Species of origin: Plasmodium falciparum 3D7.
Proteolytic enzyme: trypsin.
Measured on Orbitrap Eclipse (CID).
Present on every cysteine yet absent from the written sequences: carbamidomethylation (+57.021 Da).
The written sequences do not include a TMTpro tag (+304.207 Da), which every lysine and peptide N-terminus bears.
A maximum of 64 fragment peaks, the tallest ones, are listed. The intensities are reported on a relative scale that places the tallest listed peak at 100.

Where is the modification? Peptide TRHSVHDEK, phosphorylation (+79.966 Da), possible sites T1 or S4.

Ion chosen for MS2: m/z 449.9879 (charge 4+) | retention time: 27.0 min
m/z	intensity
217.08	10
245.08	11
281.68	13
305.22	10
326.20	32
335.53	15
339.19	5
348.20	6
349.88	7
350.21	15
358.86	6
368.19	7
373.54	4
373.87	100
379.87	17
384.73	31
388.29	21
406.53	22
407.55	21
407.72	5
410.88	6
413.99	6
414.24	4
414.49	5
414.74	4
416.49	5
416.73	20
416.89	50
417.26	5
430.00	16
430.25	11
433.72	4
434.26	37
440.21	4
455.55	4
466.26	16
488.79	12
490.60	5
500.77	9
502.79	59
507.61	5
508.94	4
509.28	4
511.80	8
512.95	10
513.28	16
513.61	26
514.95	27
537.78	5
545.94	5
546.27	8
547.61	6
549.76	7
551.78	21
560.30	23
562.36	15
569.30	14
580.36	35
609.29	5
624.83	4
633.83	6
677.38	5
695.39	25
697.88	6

Result: site S4, TRHS[+79.9663]VHDEK. Checked against b3^2 at 350.21 and y6^2 at 549.76: S4 fits, no fit for T1.

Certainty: highly likely
Matched peaks:
217.08  DE-CO internal
245.08  DE internal
281.68  b2^2
305.22  cleaved tag
339.19  y3-H2O^2
348.20  y3^2
350.21  b3^2
368.19  b6^3
384.73  b4-H3PO4^2
406.53  b7^3
407.72  y4-H2O^2
416.73  y4^2
433.72  b4^2
434.26  b5-H3PO4^2
466.26  y5^2
500.77  y6-H3PO4^2
502.79  b6-H3PO4^2
549.76  y6^2
551.78  b6^2
560.30  b7-H3PO4^2
562.36  y2-H2O
569.30  y7-H3PO4^2
580.36  y2
609.29  b7^2
624.83  b8-H3PO4^2
677.38  y3-H2O
695.39  y3